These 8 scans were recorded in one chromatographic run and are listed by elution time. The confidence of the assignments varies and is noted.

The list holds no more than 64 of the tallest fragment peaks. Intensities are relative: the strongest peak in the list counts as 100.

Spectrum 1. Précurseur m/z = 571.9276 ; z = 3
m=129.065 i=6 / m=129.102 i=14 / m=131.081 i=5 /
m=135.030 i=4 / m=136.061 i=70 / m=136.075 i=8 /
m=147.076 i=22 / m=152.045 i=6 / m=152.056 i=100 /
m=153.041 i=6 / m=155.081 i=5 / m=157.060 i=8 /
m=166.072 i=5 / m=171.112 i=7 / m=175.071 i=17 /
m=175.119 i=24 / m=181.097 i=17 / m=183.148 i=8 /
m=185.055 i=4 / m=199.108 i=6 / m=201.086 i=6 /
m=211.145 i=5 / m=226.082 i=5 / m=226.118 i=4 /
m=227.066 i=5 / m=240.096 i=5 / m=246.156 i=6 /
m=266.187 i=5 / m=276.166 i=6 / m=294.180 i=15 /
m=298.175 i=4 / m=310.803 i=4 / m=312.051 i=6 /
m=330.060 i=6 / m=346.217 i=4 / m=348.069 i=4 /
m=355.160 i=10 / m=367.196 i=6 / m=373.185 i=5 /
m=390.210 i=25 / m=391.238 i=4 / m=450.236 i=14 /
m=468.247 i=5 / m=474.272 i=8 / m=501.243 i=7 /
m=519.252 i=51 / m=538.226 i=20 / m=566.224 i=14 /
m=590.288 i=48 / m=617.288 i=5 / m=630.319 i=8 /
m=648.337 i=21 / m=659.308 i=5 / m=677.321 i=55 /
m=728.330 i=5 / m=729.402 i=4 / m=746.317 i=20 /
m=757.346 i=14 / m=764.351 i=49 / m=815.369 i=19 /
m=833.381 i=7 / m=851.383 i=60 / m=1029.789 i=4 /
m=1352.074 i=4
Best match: SST[Phospho]PLPTVSSSAENTR [good]; else SS[Phospho]TPLPTVSSSAENTR [speculative]
Formula: C66H113N20O31P; Theoretical neutral mass: 1712.7618 Da; Precursor mass error: -0.5 ppm; Bond coverage: 10 of 15
What each peak is for the leading candidate: 175.119 (y1), 276.166 (y2), 390.210 (y3), 519.252 (y4), 590.288 (y5), 677.321 (y6), 764.351 (y7), 851.383 (y8), 175.071 (b2), 566.224 (b5), 373.185 (y3-NH3), 501.243 (y4-H2O), 659.308 (y6-H2O), 833.381 (y8-H2O), 157.060 (b2-H2O), 355.160 (b4-H3PO4), 468.247 (b5-H3PO4), 746.317 (b7-H2O), 147.076 (a2), 538.226 (a5), 171.112 (internal PT-CO), 181.097 (internal PT-H2O), 183.148 (internal PL-CO), 199.108 (internal PT), 201.086 (internal AE), 211.145 (internal PL), 298.175 (internal PTV)

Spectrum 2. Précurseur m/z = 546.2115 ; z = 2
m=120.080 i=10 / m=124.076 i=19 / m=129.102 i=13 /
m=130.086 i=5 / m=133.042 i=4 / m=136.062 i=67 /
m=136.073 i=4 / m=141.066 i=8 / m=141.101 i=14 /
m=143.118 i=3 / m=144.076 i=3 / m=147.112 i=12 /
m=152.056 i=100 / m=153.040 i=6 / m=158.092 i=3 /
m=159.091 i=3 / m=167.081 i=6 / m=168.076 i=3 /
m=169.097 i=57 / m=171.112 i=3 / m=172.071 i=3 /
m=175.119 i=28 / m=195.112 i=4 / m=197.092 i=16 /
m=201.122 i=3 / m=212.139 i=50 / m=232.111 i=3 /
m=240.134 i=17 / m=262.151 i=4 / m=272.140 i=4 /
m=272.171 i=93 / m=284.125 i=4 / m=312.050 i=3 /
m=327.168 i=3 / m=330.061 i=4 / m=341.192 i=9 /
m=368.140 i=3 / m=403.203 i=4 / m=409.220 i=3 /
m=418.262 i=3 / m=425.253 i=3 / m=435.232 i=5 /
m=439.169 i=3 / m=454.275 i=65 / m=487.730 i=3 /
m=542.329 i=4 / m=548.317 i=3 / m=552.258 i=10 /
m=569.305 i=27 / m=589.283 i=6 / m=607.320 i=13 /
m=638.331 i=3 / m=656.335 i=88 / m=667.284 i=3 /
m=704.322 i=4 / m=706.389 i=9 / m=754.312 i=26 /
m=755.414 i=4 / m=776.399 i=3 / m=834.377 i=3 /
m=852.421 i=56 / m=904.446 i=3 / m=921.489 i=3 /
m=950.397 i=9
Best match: AS[Phospho]VSDLS[Phospho]PR [firm]
Formula: C38H68N12O21P2; Theoretical neutral mass: 1090.4097 Da; Precursor mass error: -1.2 ppm; Bond coverage: 6 of 8
What each peak is: 175.119 (y1), 272.171 (y2), 439.169 (y3), 552.258 (y4), 667.284 (y5), 754.312 (y6), 158.092 (y1-NH3), 341.192 (y3-H3PO4), 454.275 (y4-H3PO4), 569.305 (y5-H3PO4), 656.335 (y6-H3PO4), 141.066 (b2-H3PO4), 240.134 (b3-H3PO4), 327.168 (b4-H3PO4)

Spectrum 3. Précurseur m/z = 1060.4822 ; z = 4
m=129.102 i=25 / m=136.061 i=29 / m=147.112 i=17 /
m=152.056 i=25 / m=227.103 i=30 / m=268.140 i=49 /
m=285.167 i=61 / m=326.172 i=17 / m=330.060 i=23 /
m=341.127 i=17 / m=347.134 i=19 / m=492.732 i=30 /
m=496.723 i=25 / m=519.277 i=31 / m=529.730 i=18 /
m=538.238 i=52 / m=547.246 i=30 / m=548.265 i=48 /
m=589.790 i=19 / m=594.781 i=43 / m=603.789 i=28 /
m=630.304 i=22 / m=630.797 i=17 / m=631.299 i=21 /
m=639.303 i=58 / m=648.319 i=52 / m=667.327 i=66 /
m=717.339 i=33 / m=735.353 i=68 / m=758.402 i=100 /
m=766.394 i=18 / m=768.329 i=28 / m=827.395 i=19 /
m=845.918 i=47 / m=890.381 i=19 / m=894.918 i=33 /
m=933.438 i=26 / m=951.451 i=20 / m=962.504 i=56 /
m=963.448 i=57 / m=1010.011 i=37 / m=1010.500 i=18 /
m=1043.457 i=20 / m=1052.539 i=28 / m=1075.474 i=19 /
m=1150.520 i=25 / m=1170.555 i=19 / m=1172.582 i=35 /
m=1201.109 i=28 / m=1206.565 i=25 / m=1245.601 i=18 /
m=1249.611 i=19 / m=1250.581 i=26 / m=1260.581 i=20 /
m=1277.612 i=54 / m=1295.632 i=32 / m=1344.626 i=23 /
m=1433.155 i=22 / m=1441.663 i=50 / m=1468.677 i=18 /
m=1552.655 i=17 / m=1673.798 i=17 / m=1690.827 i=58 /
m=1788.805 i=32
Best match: QRPHESPC[Carbamidomethyl]TLAC[Carbamidomethyl]DTSGPEVSQIPC[Carbamidomethyl]RPQPQS[Phospho]PLGSQEK [firm]
Formula: C171H277N54O64PS3; Theoretical neutral mass: 4237.8980 Da; Precursor mass error: +0.4 ppm; Bond coverage: 15 of 36
What each peak is: 147.112 (y1), 548.265 (y5), 758.402 (y7), 1150.520 (y10), 1788.805 (y15), 894.918 (y15++), 951.451 (y16++), 285.167 (b2), 519.277 (b4), 648.319 (b5), 735.353 (b6), 496.723 (b8++), 547.246 (b9++), 1206.565 (b10), 603.789 (b10++), 1277.612 (b11), 639.303 (b11++), 1552.655 (b13), 129.102 (y1-H2O), 1052.539 (y10-H3PO4), 1690.827 (y15-H3PO4), 845.918 (y15-H3PO4++), 1010.011 (y18-H3PO4++), 1172.582 (y21-H3PO4++), 1201.109 (y22-H3PO4++), 268.140 (b2-NH3), 630.304 (b5-H2O), 631.299 (b5-NH3), 717.339 (b6-H2O), 1075.474 (b9-H2O), 538.238 (b9-H2O++), 594.781 (b10-H2O++), 1260.581 (b11-NH3), 630.797 (b11-NH3++), 768.329 (b13-NH3++), 890.381 (b16-H2O++), 1249.611 (a11), 227.103 (internal PE), 326.172 (internal PEV)

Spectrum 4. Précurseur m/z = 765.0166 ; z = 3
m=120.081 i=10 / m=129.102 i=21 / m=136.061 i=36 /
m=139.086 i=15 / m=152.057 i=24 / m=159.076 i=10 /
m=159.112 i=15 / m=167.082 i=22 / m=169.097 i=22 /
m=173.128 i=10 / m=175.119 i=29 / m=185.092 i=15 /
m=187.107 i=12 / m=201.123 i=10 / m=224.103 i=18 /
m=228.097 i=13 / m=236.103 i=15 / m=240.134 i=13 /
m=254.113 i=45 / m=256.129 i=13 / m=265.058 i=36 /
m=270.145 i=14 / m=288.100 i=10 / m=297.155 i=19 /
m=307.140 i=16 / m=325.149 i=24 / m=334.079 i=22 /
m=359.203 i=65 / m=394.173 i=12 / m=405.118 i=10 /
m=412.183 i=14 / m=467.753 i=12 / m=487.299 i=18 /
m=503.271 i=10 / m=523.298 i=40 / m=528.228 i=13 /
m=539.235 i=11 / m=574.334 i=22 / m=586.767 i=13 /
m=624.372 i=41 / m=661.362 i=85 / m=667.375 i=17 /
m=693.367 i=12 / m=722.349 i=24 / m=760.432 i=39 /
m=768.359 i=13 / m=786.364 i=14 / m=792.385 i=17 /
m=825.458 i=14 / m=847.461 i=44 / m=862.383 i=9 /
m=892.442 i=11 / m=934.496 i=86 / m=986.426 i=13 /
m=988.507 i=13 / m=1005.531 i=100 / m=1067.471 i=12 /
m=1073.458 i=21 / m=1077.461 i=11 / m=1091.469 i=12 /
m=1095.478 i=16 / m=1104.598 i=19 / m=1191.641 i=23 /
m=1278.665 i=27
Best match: S[Phospho]PSASSLSSMSSVASSVSSKPSR [fair]; else SPS[Phospho]ASSLSSMSSVASSVSSKPSR [speculative]
What each peak is for the leading candidate: 175.119 (y1), 359.203 (y3), 487.299 (y4), 574.334 (y5), 661.362 (y6), 760.432 (y7), 847.461 (y8), 934.496 (y9), 467.753 (y9++), 1005.531 (y10), 503.271 (y10++), 1104.598 (y11), 1191.641 (y12), 1278.665 (y13), 792.385 (y16++), 892.442 (y18++), 265.058 (b2), 988.507 (y10-NH3), 167.082 (b2-H3PO4), 254.113 (b3-H3PO4), 334.079 (b3-H2O), 325.149 (b4-H3PO4), 405.118 (b4-H2O), 412.183 (b5-H3PO4), 786.364 (b9-H3PO4), 1091.469 (b12-H3PO4), 159.076 (internal SA), 159.112 (internal SV-CO), 169.097 (internal SV-H2O), 173.128 (internal SL-CO), 185.092 (internal PS), 187.107 (internal SV), 201.123 (internal SL), 256.129 (internal PSA)

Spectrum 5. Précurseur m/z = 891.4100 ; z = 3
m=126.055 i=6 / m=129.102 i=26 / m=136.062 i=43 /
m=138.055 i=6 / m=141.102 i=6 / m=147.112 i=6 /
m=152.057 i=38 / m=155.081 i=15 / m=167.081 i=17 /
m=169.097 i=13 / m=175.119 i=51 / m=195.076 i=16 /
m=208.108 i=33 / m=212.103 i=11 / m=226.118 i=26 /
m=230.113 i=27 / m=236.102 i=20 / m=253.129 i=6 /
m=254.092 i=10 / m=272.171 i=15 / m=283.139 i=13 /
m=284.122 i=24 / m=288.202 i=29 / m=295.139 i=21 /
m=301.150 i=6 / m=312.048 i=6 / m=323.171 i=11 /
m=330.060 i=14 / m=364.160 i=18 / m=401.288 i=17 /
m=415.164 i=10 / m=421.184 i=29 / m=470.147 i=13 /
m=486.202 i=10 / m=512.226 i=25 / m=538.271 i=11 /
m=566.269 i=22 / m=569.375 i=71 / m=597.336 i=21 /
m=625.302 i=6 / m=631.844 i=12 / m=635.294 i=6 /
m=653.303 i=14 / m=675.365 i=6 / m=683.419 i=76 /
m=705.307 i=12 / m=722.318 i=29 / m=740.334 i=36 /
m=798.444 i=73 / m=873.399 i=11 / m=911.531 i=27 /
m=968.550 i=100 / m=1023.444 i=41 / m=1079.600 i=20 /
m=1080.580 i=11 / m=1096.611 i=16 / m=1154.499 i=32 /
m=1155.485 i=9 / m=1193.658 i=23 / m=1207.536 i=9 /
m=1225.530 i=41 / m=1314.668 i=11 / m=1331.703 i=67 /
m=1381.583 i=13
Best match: TQAQHSSPGEMASS[Phospho]PQGLDNPALLR [good]
Formula: C107H175N34O42PS; Theoretical neutral mass: 2671.2061 Da; Precursor mass error: +0.8 ppm; Bond coverage: 18 of 24
What each peak is: 175.119 (y1), 288.202 (y2), 401.288 (y3), 569.375 (y5), 683.419 (y6), 798.444 (y7), 911.531 (y8), 968.550 (y9), 1096.611 (y10), 1193.658 (y11), 597.336 (y11++), 230.113 (b2), 301.150 (b3), 566.269 (b5), 653.303 (b6), 740.334 (b7), 1023.444 (b10), 512.226 (b10++), 1154.499 (b11), 1225.530 (b12), 631.844 (y12-H3PO4++), 675.365 (y13-H3PO4++), 212.103 (b2-H2O), 283.139 (b3-H2O), 284.122 (b3-NH3), 635.294 (b6-H2O), 722.318 (b7-H2O), 1381.583 (b14-H3PO4), 538.271 (a5), 625.302 (a6), 141.102 (internal PA-CO), 155.081 (internal PG), 169.097 (internal PA), 226.118 (internal PQ), 415.164 (internal PGEM), 486.202 (internal PGEMA)

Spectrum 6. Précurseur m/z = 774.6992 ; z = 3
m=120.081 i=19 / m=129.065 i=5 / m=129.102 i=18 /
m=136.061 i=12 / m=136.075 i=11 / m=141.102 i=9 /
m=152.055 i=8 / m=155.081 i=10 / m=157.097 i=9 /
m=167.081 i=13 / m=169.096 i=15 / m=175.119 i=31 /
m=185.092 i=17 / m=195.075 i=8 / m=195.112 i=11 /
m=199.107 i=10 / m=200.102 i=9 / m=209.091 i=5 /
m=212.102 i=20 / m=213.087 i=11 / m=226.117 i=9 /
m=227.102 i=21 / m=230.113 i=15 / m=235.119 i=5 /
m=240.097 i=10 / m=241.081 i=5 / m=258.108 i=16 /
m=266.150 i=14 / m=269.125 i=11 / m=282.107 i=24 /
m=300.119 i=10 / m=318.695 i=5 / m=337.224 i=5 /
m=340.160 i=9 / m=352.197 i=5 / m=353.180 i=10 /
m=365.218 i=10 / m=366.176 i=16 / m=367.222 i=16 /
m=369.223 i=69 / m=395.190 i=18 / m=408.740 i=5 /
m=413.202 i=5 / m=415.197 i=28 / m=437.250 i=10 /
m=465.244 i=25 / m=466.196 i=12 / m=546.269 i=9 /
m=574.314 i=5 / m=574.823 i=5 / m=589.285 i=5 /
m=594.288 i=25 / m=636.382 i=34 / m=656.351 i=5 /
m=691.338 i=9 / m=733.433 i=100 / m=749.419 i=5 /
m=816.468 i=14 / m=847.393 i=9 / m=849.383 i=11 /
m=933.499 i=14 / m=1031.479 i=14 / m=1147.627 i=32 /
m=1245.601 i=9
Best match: QEPEPGPNVEPSFT[Phospho]PPAVPPR [good]
Formula: C101H153N26O35P; Theoretical neutral mass: 2321.0729 Da; Precursor mass error: +1.2 ppm; Bond coverage: 6 of 20
What each peak is: 175.119 (y1), 369.223 (y3), 636.382 (y6), 318.695 (y6++), 733.433 (y7), 367.222 (y7++), 1245.601 (y11), 258.108 (b2), 352.197 (y3-NH3), 816.468 (y8-H3PO4), 408.740 (y8-H3PO4++), 1147.627 (y11-H3PO4), 574.314 (y11-H3PO4++), 240.097 (b2-H2O), 241.081 (b2-NH3), 466.196 (b4-H2O), 230.113 (a2), 141.102 (internal PA-CO), 155.081 (internal PG), 157.097 (internal PS-CO), 167.081 (internal PS-H2O), 169.096 (internal PA), 185.092 (internal PS), 195.112 (internal PP), 199.107 (internal EP-CO), 209.091 (internal EP-H2O), 212.102 (internal PN), 227.102 (internal EP), 266.150 (internal PPA), 269.125 (internal GPN), 365.218 (internal PPAV), 366.176 (internal PGPN), 413.202 (internal VEPS), 465.244 (internal PGPNV), 594.288 (internal PGPNVE), 120.081 (imm(F))

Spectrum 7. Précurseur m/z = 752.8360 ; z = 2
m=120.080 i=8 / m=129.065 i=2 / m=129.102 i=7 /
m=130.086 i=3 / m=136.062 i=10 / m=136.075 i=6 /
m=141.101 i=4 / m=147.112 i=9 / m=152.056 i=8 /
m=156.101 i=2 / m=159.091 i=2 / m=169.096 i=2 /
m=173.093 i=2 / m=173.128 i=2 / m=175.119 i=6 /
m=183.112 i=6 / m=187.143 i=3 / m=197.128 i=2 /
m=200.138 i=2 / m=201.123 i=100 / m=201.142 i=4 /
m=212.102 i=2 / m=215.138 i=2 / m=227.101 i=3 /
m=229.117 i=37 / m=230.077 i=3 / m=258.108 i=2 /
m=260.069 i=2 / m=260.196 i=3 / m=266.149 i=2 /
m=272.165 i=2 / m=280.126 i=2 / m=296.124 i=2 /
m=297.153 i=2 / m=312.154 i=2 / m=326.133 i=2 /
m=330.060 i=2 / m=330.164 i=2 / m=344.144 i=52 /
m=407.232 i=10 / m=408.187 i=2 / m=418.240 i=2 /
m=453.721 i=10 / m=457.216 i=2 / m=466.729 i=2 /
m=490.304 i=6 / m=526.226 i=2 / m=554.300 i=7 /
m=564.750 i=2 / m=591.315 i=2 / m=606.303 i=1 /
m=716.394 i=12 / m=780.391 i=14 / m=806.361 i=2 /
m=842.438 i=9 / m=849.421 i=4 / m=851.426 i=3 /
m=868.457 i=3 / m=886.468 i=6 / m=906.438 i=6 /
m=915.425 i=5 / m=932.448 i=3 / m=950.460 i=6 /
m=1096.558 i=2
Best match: DIDITS[Phospho]PEFM[Oxidation]IK [fair]; else DIDIT[Phospho]SPEFM[Oxidation]IK [speculative]
What each peak is for the leading candidate: 147.112 (y1), 260.196 (y2), 407.232 (y3), 554.300 (y4), 780.391 (y6), 229.117 (b2), 344.144 (b3), 129.102 (y1-H2O), 130.086 (y1-NH3), 490.304 (y4-CH4SO), 716.394 (y6-CH4SO), 849.421 (y7-H3PO4), 950.460 (y8-H3PO4), 326.133 (b3-H2O), 201.123 (a2), 187.143 (internal IT-CO), 197.128 (internal IT-H2O), 215.138 (internal IT), 227.101 (internal PE), 312.154 (internal DIT-H2O), 330.164 (internal DIT), 120.080 (imm(F))

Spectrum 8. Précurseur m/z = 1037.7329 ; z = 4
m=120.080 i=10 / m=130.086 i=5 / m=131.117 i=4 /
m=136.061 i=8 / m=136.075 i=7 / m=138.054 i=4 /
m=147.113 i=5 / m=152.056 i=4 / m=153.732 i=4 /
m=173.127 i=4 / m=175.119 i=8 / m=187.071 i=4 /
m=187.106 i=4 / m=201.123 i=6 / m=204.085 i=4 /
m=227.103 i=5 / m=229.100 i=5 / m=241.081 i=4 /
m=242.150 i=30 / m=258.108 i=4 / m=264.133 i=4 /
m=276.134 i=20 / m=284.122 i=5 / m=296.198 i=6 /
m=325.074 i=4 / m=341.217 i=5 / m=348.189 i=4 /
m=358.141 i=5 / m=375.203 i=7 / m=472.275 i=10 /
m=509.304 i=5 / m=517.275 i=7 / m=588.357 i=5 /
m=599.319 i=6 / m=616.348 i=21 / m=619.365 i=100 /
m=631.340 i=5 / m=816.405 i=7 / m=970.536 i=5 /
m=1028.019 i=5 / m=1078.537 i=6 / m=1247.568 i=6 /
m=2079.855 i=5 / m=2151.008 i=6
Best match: LQFQVPEGLC[Carbamidomethyl]ASS[Phospho]PTLTSPMEYPSPVNSLHT[Phospho]PPLHR [speculative]; else LQFQVPEGLC[Carbamidomethyl]ASSPTLTS[Phospho]PMEYPSPVNSLHT[Phospho]PPLHR [speculative]; else LQFQVPEGLC[Carbamidomethyl]ASS[Phospho]PTLTSPMEYPSPVNS[Phospho]LHTPPLHR [speculative]; else LQFQVPEGLC[Carbamidomethyl]ASS[Phospho]PTLTSPMEYPS[Phospho]PVNSLHTPPLHR [speculative]
What each peak is for the leading candidate: 175.119 (y1), 619.365 (y5), 816.405 (y14++), 242.150 (b2), 517.275 (b4), 616.348 (b5), 599.319 (b5-NH3), 173.127 (internal SL-CO), 187.071 (internal EG), 201.123 (internal SL), 227.103 (internal PE), 229.100 (internal PM), 276.134 (internal QF), 284.122 (internal PEG), 358.141 (internal PME), 375.203 (internal FQV), 120.080 (imm(F)), 136.075 (imm(Y))

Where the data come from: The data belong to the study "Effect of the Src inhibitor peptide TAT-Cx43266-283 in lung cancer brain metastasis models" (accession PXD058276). The biological material was derived from Mus musculus. The sample: extract: phosphopeptides (titanium dioxide enrichment). Peptides were generated by digestion with trypsin. MS instrument: Q Exactive.